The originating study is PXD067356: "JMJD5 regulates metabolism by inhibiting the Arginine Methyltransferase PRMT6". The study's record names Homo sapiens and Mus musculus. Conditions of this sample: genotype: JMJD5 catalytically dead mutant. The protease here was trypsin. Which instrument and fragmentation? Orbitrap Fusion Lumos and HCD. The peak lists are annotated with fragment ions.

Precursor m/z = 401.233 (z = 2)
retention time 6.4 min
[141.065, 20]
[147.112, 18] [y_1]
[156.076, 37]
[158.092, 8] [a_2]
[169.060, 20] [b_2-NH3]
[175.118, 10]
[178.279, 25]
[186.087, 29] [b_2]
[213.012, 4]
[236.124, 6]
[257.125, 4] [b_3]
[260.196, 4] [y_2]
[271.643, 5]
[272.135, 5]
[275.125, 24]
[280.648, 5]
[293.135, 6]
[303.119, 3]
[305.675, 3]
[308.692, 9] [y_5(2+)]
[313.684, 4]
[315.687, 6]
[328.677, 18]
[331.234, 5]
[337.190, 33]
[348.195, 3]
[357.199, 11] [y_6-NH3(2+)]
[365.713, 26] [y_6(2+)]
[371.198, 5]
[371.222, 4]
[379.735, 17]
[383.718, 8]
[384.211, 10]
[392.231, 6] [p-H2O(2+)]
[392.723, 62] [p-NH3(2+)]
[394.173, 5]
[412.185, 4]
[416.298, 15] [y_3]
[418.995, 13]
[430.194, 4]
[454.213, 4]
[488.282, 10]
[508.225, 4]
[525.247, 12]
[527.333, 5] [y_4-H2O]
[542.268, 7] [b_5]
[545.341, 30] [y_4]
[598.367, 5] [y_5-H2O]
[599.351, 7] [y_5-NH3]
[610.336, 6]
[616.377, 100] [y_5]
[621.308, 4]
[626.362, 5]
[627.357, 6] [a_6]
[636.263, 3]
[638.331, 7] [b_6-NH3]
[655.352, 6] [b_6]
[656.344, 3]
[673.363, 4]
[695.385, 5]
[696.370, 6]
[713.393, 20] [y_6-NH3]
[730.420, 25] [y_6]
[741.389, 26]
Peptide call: ANAERLK
Estimated probability: 99%
Chemical formula: C33H60N12O11
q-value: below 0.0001
Residues the ladder does not order: none